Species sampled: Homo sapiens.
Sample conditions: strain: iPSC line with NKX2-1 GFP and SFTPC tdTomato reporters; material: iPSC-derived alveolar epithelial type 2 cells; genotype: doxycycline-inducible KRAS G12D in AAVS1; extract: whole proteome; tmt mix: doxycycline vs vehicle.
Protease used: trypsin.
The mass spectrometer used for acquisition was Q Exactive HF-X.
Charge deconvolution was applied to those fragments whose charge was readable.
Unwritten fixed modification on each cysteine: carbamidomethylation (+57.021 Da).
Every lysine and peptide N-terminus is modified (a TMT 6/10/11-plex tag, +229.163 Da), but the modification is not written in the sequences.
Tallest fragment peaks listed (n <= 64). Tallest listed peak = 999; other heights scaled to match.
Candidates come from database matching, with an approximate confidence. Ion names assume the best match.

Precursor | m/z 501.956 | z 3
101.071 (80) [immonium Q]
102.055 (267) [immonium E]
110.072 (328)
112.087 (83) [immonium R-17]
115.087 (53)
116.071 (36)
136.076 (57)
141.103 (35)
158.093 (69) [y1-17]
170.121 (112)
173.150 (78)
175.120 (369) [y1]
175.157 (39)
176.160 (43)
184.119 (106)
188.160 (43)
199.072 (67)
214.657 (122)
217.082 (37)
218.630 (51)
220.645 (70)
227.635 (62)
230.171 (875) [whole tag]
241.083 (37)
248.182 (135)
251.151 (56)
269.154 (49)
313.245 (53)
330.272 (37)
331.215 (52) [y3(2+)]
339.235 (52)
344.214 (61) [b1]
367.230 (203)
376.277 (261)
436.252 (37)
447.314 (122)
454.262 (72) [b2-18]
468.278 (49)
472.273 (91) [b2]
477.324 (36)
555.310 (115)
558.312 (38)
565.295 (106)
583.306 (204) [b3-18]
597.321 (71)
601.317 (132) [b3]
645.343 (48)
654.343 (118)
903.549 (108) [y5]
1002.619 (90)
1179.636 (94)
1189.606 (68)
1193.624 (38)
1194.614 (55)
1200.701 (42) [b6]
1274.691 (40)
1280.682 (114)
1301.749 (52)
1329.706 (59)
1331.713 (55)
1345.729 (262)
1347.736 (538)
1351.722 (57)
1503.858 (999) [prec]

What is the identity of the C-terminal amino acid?
Arginine [R].

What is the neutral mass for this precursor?
M = (m/z − 1.00728) × 3 = 1502.846 Da.

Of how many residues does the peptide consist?
Residues: 8.

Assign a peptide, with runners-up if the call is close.
NQELEKER (confidence 99%)